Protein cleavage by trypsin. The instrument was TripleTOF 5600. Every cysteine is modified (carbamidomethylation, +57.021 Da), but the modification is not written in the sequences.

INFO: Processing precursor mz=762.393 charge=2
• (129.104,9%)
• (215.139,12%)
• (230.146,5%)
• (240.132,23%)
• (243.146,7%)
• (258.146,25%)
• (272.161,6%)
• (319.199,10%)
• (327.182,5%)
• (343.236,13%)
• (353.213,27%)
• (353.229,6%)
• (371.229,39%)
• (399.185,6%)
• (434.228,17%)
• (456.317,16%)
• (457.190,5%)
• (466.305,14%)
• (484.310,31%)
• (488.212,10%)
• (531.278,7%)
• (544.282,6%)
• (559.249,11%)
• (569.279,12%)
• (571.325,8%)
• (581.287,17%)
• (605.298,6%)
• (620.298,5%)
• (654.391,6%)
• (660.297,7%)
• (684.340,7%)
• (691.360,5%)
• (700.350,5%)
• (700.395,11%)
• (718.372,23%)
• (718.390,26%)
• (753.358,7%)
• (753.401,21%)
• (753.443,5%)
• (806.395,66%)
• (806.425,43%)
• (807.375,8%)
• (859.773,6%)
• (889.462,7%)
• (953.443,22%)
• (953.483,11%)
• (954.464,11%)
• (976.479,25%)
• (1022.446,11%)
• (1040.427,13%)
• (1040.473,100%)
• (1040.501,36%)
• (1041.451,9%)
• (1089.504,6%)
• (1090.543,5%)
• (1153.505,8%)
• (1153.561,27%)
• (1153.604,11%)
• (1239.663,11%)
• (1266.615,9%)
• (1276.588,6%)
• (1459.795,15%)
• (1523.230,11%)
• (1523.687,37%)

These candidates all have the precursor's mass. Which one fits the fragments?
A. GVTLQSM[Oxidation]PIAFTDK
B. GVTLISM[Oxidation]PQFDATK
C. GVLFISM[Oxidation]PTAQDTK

B, sequence GVTLISM[Oxidation]PQFDATK. Series b and y, matched ions: 6 for A, 14 for B and 1 for C.

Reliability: 99%
Labelled peaks:
319.199,y3
434.228,y4
581.287,y5
806.395,y7
953.443,y8
1040.473,y9
1153.561,y10
1266.615,y11
684.340,y12^2+
258.146,b3
371.229,b4
484.310,b5
718.372,b7
1090.543,b10
1022.446,y9-18
240.132,b3-18
353.213,b4-18
466.305,b5-18
129.104,a2
230.146,a3
343.236,a4
456.317,a5
753.401,prec-18^2+
215.139,internal TL
488.212,internal PQFD
559.249,internal PQFDA
660.297,internal PQFDAT